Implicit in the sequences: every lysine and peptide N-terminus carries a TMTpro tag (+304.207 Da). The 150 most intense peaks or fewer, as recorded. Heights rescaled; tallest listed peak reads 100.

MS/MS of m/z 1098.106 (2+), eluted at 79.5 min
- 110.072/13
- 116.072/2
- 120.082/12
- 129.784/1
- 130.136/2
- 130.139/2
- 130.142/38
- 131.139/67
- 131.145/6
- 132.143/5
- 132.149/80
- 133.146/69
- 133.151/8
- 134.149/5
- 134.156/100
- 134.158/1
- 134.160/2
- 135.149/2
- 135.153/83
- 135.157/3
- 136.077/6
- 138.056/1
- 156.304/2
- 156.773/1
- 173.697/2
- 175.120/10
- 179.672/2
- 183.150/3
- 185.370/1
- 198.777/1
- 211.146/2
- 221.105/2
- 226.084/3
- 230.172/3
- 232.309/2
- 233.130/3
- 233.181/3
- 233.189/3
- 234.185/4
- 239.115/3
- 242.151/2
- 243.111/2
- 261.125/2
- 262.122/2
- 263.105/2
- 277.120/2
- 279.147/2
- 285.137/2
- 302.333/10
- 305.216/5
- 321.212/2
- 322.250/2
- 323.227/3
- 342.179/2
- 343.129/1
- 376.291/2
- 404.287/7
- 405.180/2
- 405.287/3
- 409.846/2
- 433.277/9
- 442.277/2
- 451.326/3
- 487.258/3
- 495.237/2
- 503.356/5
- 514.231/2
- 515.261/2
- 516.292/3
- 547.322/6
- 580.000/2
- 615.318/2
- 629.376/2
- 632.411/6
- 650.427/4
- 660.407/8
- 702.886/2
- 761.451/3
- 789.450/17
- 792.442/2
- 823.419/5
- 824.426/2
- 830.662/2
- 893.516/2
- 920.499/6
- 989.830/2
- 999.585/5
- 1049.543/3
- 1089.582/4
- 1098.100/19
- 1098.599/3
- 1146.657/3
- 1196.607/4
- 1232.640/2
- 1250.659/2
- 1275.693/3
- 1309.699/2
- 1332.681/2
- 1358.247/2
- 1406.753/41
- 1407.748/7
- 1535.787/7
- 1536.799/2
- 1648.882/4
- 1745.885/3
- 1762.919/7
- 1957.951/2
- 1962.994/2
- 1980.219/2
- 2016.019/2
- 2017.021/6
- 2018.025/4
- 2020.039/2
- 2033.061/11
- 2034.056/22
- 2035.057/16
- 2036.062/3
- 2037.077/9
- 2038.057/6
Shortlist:
1) QNLEPLFEQYINNLR - 99%
PTMs: only the fixed ones
Calculated monoisotopic mass: 2194.1707 Da
Backbone bonds with an ion: 12 of 14
Observed mass: 2194.197 Da
Residues the ladder does not order: N12-L14
What each peak is: 120.08 imm(F), 130.14 reporter ion, 130.14 reporter ion, 130.14 reporter ion, 131.14 reporter ion, 131.15 reporter ion, 132.14 reporter ion, 132.15 reporter ion, 133.15 reporter ion, 133.15 reporter ion, 134.15 reporter ion, 134.16 reporter ion, 134.16 reporter ion, 134.16 reporter ion, 135.15 reporter ion, 135.15 reporter ion, 135.16 reporter ion, 136.08 imm(Y), 175.12 y1, 183.15 internal-PL-CO, 211.15 internal-PL, 277.12 internal-FE, 305.22 tag ion, 342.18 internal-INN, 405.18 internal-FEQ, 433.28 b1, 487.26 internal-EPLF, 516.29 y4, 547.32 b2, 615.32 internal-PLFEQ, 629.38 y5, 632.41 a3, 660.41 b3, 761.45 a4, 789.45 b4, 792.44 y6, 920.50 y7, 999.59 b6, 1049.54 y8, 1089.58 prec-NH3++, 1098.10 prec++, 1098.60 prec++ isotope, 1146.66 b7, 1196.61 y9, 1275.69 b8, 1309.70 y10, 1406.75 y11, 1407.75 y11 isotope, 1535.79 y12, 1536.80 y12 isotope, 1648.88 y13, 1745.89 y14-NH3, 1762.92 y14

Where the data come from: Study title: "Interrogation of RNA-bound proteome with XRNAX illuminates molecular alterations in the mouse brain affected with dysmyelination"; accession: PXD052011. Sample from Mus musculus. The study used XRNAX RNA-protein interactome capture after UV crosslinking of mouse brain homogenates to profile RNA-bound proteins in dysmyelinated (shiverer) brain compared with wild type, alongside whole brain proteomics. Homogenization by cryo-pulverization or Dounce homogenization was also compared. Samples were TMT-multiplexed, so each run holds several conditions. Trizol phase separation; XRNAX interphase extraction after 254 nm UV crosslinking, silica purification, RNase A; trypsin digestion, on-column TMT labelling, high-pH fractionation; nano-LC PepMap C18, Q Exactive HF-X, HCD, data-dependent acquisition. The sample was digested using trypsin. MS instrument: Q Exactive HF-X | fragmentation: HCD.